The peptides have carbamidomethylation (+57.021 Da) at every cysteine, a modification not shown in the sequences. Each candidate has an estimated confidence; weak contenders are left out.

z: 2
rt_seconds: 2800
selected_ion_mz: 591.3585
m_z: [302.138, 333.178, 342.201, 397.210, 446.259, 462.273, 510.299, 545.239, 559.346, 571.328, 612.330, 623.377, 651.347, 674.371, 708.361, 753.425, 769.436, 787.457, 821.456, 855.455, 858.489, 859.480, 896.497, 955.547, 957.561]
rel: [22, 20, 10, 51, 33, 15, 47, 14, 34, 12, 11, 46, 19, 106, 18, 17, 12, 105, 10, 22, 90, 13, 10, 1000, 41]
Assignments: 333.178 y3, 342.201 internal IDI, 397.210 internal PAID, 446.259 y4, 559.346 y5, 623.377 b6, 674.371 y6, 787.457 y7, 858.489 y8, 955.547 y9
Best match: IIPAIDIIEGK
Conf.: 0.99
Mods: none | Formula: C55H96N12O16 | Mass error: -3.6 ppm | Share of listed intensity explained: 84% | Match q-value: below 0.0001 | Neutral mass: 1180.702 Da | Residues whose order the peaks leave open: E9-K11

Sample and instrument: Material from Flavobacterium johnsoniae was analysed. For digestion, trypsin was used. Spectra were acquired on timsTOF Pro.